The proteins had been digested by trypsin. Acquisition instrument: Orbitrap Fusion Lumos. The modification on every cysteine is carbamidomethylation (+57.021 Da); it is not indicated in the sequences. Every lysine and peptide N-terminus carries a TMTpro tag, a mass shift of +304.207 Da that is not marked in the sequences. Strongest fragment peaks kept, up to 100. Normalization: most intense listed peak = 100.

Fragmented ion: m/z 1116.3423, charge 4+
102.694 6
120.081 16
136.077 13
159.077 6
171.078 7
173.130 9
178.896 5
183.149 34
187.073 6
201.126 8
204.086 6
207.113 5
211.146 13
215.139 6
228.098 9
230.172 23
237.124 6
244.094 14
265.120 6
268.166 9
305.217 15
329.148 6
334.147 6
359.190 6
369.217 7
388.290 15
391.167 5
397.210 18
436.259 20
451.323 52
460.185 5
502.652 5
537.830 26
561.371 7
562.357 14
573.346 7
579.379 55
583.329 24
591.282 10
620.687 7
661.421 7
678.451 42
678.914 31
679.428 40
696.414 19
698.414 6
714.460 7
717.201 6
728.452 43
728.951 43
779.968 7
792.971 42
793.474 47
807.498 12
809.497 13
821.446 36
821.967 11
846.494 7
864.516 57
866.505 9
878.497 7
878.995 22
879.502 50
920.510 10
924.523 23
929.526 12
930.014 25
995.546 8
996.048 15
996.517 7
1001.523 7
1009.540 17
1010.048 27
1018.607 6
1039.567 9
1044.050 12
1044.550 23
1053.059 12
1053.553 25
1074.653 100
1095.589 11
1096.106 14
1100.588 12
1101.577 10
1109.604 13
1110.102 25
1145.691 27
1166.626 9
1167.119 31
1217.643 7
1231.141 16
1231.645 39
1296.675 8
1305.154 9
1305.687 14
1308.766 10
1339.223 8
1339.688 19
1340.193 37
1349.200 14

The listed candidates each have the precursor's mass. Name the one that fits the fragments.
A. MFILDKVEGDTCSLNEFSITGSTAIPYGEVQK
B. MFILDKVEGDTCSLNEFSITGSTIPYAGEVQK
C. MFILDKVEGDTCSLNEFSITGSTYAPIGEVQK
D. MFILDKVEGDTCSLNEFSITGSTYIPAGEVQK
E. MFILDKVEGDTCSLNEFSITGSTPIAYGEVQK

Candidate C. b and y ions matched: 21 for A, 21 for B, 25 for C, 23 for D and 21 for E.

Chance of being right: 0.99
Fragment matches: 1074.653: y7 | 864.516: y5 | 579.379: y2 | 451.323: y1 | 793.474: b8^2+ iso1 | 728.951: b7^2+ iso1 | 728.452: b7^2+ | 678.451: y3 | 792.971: b8^2+ | 1231.645: b16^2+ iso1 | 1340.193: b18-17^2+ iso1 | 183.149: internal PI-28 | 678.914: b6^2+ | 1010.048: b12^2+ iso1 | 1145.691: y8 | 537.830: y7^2+ | 1053.553: b13^2+ iso1 | 1110.102: b14^2+ iso1 | 583.329: b2 | 1044.550: b13-17^2+ | 924.523: b5 | 878.995: b10^2+ | 436.259: b1 | 1339.688: b18-17^2+ | 696.414: b3 | 397.210: internal PIGE | 1009.540: b12^2+ | 1231.141: b16^2+ | 120.081: Imm-F | 305.217: cleaved tag | 562.357: y2-17 | 244.094: internal NE | 136.077: Imm-Y | 1109.604: b14^2+ | 211.146: internal PI | 809.497: b4 | 1053.059: b13^2+ | 807.498: y4 | 1100.588: b14-18^2+ | 1044.050: b13-18^2+ | 929.526: b11^2+ | 920.510: b11-18^2+ | 1308.766: y9 | 1166.626: b15^2+ | 173.130: internal SL-28 | 268.166: internal PIG | 201.126: internal SL | 846.494: y5-18 | 561.371: y2-18 | 573.346: y8^2+ | 661.421: y3-17 | 237.124: internal TY-28 | 265.120: internal TY | 159.077: internal TG | 187.073: internal EG | 215.139: internal IT